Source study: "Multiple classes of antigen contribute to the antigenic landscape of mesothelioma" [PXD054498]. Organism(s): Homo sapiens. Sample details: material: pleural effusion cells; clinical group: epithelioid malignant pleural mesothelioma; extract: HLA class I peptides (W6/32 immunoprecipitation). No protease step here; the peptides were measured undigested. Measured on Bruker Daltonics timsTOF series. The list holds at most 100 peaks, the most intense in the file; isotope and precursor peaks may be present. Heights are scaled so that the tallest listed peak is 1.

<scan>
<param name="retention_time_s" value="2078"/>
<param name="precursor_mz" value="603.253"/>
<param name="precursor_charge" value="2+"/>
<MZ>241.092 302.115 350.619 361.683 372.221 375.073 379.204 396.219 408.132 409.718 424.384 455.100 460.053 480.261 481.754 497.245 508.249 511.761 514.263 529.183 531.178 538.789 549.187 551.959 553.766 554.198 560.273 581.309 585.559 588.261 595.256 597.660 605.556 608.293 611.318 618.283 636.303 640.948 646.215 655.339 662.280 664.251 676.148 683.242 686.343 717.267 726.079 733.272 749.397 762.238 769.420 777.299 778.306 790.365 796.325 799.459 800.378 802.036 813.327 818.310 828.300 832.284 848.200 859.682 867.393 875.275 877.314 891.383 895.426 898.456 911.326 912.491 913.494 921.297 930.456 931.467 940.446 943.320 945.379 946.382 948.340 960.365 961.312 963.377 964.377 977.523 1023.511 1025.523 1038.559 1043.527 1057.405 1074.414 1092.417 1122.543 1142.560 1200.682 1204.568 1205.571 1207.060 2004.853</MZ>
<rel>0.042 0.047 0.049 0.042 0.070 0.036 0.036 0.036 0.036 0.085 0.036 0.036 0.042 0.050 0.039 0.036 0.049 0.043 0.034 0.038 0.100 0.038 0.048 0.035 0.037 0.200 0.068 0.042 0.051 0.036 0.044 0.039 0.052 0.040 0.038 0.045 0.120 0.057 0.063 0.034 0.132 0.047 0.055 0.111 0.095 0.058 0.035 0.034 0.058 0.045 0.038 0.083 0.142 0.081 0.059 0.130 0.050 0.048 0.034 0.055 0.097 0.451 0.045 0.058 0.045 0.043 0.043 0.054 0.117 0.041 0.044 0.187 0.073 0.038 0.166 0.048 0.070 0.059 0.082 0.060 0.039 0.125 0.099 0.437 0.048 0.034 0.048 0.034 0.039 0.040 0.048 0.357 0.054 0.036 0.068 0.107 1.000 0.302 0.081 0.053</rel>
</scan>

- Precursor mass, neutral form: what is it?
  Subtract 1.00728 from the m/z and multiply the result by 2: 1204.491 Da.

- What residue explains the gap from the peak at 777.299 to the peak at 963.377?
  The peaks are 186.078 apart, matching tryptophan (W) with residue mass 186.079.

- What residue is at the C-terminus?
  Residue: leucine or isoleucine (L/I).

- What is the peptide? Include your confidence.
  LEWDHDYDL
P(correct): 0.99
Competing matches: none close

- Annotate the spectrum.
  * 662.280 = y5
* 777.299 = y6
* 778.306 = b6-H2O
* 796.325 = b6
* 945.379 = y7-H2O
* 946.382 = y7-H2O M+1
* 963.377 = y7
* 964.377 = y7 M+1
* 1074.414 = b8
* 1092.417 = y8

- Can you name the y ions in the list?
  y5, y6, y7 and y8.

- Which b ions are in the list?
  b6 and b8.

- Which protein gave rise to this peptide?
  Nesprin-1 (SYNE1, Q8NF91), residues 8283 to 8291.